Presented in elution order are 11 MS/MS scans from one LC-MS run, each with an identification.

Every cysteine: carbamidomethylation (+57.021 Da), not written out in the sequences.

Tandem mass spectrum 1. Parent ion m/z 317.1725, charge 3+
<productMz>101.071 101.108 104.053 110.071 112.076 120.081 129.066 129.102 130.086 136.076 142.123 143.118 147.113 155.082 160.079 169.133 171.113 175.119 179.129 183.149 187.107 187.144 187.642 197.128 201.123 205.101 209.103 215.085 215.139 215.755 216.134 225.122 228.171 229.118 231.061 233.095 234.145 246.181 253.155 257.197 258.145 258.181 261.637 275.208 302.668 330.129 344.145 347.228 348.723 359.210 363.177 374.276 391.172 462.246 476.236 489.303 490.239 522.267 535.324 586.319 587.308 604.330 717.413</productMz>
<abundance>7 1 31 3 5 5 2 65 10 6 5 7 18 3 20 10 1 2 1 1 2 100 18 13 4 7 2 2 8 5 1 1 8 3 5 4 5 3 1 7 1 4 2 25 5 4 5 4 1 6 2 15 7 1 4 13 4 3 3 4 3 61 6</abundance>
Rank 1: MTIDDVKK
Confidence: confident
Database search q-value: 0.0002
Identified fragments:
147.113 y1 +K
275.208 y2 +K
374.276 y3 +V
187.642 y3²⁺
489.303 y4 +D
604.330 y5 +D
302.668 y5²⁺
717.413 y6 +I
359.210 y6²⁺
233.095 b2 +MT
129.102 y1-H2O
130.086 y1-NH3
257.197 y2-H2O
258.181 y2-NH3
179.129 y3-NH3²⁺
586.319 y5-H2O
587.308 y5-NH3
215.085 b2-H2O
205.101 a2
330.129 int DDV
344.145 int IDD
101.108 immonium K
104.053 immonium M

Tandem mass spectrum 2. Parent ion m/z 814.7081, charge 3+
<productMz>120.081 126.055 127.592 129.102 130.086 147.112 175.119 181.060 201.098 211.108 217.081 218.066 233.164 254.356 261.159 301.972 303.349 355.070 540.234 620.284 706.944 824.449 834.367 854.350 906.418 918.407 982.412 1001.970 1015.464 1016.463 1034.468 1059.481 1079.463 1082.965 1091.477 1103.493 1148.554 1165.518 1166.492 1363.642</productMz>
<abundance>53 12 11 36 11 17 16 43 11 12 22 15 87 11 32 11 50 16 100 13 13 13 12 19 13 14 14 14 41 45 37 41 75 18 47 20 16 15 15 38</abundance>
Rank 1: IFDTTLRDGEQSPGASM(ox)NTEEK
Confidence: fairly confident
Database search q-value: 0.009
Identified fragments:
147.112 y1 +K
620.284 y5
854.350 y7 +SM(ox)
982.412 y9 +GA
1079.463 y10 +P
540.234 y10²⁺
1166.492 y11 +S
1091.477 y20²⁺
261.159 b2 +IF
1148.554 b10
1363.642 b12 +QS
129.102 y1-H2O
130.086 y1-NH3
918.407 y9-CH4SO
1015.464 y10-CH4SO
1059.481 y20-CH4SO²⁺
1082.965 y20-NH3²⁺
233.164 a2
217.081 int DT
120.081 immonium F
1016.463 y10-CH4SO M+1

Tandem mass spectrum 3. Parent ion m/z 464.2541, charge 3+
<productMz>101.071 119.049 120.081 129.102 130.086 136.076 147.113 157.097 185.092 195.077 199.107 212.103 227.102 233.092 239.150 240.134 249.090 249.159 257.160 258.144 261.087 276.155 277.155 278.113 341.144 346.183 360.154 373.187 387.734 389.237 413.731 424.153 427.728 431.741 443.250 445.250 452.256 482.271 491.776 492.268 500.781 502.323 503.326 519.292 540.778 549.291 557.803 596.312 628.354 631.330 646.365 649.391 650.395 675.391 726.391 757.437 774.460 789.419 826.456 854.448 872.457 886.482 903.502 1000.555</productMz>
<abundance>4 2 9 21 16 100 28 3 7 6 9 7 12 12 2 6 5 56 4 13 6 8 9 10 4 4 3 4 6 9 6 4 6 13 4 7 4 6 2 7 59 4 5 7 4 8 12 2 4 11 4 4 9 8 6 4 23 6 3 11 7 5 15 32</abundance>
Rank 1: LYNPEVRPFQK
Confidence: confident
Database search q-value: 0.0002
Identified fragments:
147.113 y1 +K
519.292 y4 +PFQ
675.391 y5 +R
774.460 y6 +V
387.734 y6²⁺
903.502 y7 +E
452.256 y7²⁺
1000.555 y8 +P
500.781 y8²⁺
557.803 y9²⁺ +N
277.155 b2 +LY
872.457 b7
129.102 y1-H2O
130.086 y1-NH3
257.160 y2-H2O
258.144 y2-NH3
757.437 y6-NH3
886.482 y7-NH3
443.250 y7-H2O²⁺
491.776 y8-H2O²⁺
492.268 y8-NH3²⁺
549.291 y9-NH3²⁺
373.187 b3-H2O
854.448 b7-H2O
427.728 b7-H2O²⁺
249.159 a2
199.107 int PE-CO
212.103 int NP
227.102 int PE
278.113 int YN
341.144 int NPE
482.271 int PEVR
726.391 int PEVRPF
101.071 immonium Q
120.081 immonium F
136.076 immonium Y

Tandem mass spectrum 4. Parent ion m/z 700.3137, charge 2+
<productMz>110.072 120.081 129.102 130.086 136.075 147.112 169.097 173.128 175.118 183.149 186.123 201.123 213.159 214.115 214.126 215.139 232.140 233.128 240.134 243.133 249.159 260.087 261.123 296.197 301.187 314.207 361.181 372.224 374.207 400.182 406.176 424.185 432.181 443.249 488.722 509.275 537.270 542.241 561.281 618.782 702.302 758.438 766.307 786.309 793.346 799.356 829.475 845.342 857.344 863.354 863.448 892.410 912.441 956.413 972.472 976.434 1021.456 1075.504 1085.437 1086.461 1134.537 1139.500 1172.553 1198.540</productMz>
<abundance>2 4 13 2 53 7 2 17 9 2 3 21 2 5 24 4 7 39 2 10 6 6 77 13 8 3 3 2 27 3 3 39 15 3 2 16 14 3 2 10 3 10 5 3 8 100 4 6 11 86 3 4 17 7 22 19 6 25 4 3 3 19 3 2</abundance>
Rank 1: YPYLPM(ox)EEEGR
Confidence: confident
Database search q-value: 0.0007
Identified fragments:
175.118 y1 +R
232.140 y2 +G
361.181 y3 +E
766.307 y6 +M(ox)EE
863.354 y7 +P
432.181 y7²⁺
976.434 y8 +L
488.722 y8²⁺
1139.500 y9 +Y
618.782 y10²⁺ +P
261.123 b2 +YP
424.185 b3 +Y
537.270 b4 +L
702.302 y6-CH4SO
799.356 y7-CH4SO
845.342 y7-H2O
400.182 y7-CH4SO²⁺
912.441 y8-CH4SO
1075.504 y9-CH4SO
1172.553 y10-CH4SO
406.176 b3-H2O
233.128 a2
509.275 a4
374.207 int PYL
136.075 immonium Y

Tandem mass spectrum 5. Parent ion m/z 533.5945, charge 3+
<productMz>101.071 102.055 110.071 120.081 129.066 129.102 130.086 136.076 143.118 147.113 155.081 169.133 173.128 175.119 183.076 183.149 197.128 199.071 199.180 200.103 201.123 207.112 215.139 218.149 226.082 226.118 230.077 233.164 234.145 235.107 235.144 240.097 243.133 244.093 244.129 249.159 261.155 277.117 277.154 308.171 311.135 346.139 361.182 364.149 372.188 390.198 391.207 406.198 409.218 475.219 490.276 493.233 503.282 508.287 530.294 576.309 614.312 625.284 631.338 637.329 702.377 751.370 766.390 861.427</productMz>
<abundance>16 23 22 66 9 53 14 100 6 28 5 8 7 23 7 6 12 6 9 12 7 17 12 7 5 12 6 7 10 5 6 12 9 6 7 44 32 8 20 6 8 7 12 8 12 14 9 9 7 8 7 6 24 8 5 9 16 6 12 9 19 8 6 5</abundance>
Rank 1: YIESFEQAQLENK
Confidence: confident
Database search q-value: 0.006
Identified fragments:
147.113 y1 +K
261.155 y2 +N
390.198 y3 +E
503.282 y4 +L
631.338 y5 +Q
702.377 y6 +A
277.154 b2 +YI
406.198 b3 +E
493.233 b4 +S
129.102 y1-H2O
130.086 y1-NH3
244.129 y2-NH3
372.188 y3-H2O
614.312 y5-NH3
475.219 b4-H2O
249.159 a2
200.103 int QA
207.112 int SF-CO
215.139 int IE-CO
226.082 int EN-H2O
235.107 int SF
243.133 int IE
244.093 int EN
277.117 int FE
346.139 int ESF-H2O
364.149 int ESF
101.071 immonium Q
102.055 immonium E
120.081 immonium F
136.076 immonium Y

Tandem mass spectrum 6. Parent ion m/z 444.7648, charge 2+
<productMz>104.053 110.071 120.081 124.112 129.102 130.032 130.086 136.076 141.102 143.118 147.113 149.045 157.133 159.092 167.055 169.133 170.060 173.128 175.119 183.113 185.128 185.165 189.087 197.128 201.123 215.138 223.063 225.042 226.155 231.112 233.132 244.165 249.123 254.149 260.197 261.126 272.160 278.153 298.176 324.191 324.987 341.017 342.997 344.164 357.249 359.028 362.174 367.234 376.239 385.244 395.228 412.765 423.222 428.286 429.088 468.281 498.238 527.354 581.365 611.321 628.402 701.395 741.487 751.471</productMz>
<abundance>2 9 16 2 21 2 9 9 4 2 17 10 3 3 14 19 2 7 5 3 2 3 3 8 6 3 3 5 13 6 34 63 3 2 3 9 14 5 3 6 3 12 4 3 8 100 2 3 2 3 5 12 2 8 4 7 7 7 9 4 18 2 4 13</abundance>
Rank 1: M(ox)LTVALPK
Confidence: confident
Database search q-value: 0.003
Identified fragments:
147.113 y1 +K
244.165 y2 +P
357.249 y3 +L
428.286 y4 +A
527.354 y5 +V
628.402 y6 +T
741.487 y7 +L
261.126 b2 +M(ox)L
362.174 b3 +T
129.102 y1-H2O
130.086 y1-NH3
226.155 y2-H2O
197.128 b2-CH4SO
298.176 b3-CH4SO
344.164 b3-H2O
468.281 b5-CH4SO
581.365 b6-CH4SO
233.132 a2
412.765 precursor-CH4SO²⁺
254.149 int TVA-H2O
272.160 int TVA
385.244 int LTVA
104.053 immonium M

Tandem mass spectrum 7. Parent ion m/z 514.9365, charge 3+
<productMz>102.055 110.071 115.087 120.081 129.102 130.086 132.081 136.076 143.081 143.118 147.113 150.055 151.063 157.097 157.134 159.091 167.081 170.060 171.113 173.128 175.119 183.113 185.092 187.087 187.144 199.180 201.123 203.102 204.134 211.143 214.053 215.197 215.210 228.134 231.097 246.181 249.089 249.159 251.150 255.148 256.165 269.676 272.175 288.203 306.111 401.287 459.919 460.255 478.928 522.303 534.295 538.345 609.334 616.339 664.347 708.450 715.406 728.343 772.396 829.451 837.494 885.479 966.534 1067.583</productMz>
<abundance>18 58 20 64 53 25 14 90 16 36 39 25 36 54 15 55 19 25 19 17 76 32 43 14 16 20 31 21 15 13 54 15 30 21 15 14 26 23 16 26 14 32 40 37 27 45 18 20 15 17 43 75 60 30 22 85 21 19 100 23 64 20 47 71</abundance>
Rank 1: TM(ox)GAVTEEGLHLIR
Confidence: confident
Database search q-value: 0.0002
Identified fragments:
175.119 y1 +R
288.203 y2 +I
401.287 y3 +L
538.345 y4 +H
269.676 y4²⁺
708.450 y6 +GL
837.494 y7 +E
966.534 y8 +E
1067.583 y9 +T
534.295 y9²⁺
249.089 b2 +TM(ox)
306.111 b3 +G
185.092 b2-CH4SO
228.134 int GAV
102.055 immonium E
110.071 immonium H

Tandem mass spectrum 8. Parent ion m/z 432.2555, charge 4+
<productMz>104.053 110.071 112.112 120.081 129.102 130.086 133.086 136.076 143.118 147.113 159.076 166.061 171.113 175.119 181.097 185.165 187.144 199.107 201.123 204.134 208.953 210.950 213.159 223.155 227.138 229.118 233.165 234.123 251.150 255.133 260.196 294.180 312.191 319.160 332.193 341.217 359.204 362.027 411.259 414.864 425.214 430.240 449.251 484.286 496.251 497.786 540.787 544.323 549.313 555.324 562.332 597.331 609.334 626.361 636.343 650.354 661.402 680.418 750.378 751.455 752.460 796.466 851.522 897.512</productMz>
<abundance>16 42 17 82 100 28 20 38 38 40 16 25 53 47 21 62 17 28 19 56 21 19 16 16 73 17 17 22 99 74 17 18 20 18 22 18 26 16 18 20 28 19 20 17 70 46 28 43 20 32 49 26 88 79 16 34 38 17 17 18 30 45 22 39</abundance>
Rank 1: IHPTIVAPTGIAASHLK
Confidence: confident
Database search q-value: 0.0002
Identified fragments:
147.113 y1 +K
260.196 y2 +L
484.286 y4 +SH
555.324 y5 +A
626.361 y6 +A
796.466 y8 +GI
897.512 y9 +T
497.786 y10²⁺ +P
332.193 y10³⁺
251.150 b2 +IH
449.251 b4 +PT
562.332 b5 +I
661.402 b6 +V
129.102 y1-H2O
130.086 y1-NH3
609.334 y6-NH3
544.323 b5-H2O
223.155 a2
294.180 int PTI-H2O
312.191 int PTI
411.259 int PTIV
110.071 immonium H

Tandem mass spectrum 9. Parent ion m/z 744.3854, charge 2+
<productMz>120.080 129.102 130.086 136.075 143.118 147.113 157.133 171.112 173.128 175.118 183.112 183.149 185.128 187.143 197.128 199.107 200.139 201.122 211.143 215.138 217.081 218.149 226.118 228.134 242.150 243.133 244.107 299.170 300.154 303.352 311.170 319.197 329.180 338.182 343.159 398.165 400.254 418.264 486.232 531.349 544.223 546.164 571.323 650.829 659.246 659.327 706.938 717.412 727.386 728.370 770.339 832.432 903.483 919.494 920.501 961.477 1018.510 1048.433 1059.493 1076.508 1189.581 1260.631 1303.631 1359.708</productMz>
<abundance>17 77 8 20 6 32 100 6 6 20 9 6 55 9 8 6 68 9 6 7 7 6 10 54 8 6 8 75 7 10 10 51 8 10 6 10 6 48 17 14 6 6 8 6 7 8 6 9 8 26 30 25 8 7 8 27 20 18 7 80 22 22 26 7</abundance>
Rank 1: AINLDEDDAIVTAK
Confidence: confident
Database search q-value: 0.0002
Identified fragments:
147.113 y1 +K
218.149 y2 +A
319.197 y3 +T
418.264 y4 +V
531.349 y5 +I
717.412 y7 +DA
832.432 y8 +D
961.477 y9 +E
1076.508 y10 +D
1189.581 y11 +L
1303.631 y12 +N
185.128 b2 +AI
299.170 b3 +N
129.102 y1-H2O
130.086 y1-NH3
200.139 y2-H2O
201.122 y2-NH3
400.254 y4-H2O
157.133 a2
228.134 int IN
300.154 int DAI
343.159 int NLD

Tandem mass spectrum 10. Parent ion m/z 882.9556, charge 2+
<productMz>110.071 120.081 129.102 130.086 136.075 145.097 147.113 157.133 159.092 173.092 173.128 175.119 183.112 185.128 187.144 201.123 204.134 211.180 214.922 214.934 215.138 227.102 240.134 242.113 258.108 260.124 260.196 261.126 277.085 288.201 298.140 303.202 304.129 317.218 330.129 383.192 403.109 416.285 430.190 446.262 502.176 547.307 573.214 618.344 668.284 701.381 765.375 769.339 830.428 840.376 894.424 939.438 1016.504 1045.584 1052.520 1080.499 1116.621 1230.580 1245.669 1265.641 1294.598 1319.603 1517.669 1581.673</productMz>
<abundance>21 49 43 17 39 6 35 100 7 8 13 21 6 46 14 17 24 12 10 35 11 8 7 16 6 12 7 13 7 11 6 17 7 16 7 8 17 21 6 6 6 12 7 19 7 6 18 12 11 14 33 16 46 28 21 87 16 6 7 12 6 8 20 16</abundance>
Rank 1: TASLM(ox)EASAESAAILVGK
Confidence: confident
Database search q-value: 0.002
Identified fragments:
147.113 y1 +K
204.134 y2 +G
303.202 y3 +V
416.285 y4 +L
1045.584 y11
1116.621 y12 +A
1245.669 y13 +E
173.092 b2 +TA
260.124 b3 +S
129.102 y1-H2O
130.086 y1-NH3
242.113 b3-H2O
145.097 a2

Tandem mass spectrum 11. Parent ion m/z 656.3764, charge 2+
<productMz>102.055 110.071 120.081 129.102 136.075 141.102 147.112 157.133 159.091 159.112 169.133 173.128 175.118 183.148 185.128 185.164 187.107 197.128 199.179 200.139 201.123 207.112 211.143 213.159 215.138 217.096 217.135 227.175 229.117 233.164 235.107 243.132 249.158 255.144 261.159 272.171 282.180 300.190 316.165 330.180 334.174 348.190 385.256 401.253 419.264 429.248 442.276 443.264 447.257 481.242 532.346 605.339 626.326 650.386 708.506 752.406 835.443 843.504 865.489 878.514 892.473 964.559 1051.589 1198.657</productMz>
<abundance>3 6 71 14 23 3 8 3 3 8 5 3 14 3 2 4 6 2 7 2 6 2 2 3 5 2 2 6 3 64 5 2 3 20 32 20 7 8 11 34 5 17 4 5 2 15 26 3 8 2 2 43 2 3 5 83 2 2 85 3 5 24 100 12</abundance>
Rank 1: LFSVLFYGLPR
Confidence: confident
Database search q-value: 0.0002
Identified fragments:
175.118 y1 +R
272.171 y2 +P
385.256 y3 +L
442.276 y4 +G
605.339 y5 +Y
752.406 y6 +F
865.489 y7 +L
964.559 y8 +V
1051.589 y9 +S
1198.657 y10 +F
261.159 b2 +LF
348.190 b3 +S
447.257 b4 +V
255.144 y2-NH3
330.180 b3-H2O
429.248 b4-H2O
233.164 a2
419.264 a4
159.112 int SV-CO
183.148 int LP-CO
185.164 int VL-CO
187.107 int SV
207.112 int FS-CO
211.143 int LP
213.159 int VL
217.096 int FS-H2O
235.107 int FS
282.180 int SVL-H2O
300.190 int SVL
316.165 int FSV-H2O
334.174 int FSV
481.242 int LFYG
120.081 immonium F
136.075 immonium Y

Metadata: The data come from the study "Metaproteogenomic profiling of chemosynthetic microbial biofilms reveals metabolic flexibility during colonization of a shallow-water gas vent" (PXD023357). Sample conditions: organism: microbial mat metagenome (Epsilon- and Gammaproteobacteria); material: filamentous microbial biofilm; setting: shallow-water marine gas vent, about 3 m depth; extract: total protein, Laemmli buffer and urea, in-gel trypsin digest; method: label-free nanoLC-MS/MS, C18, Q Exactive HF, data-dependent acquisition. Digested with trypsin.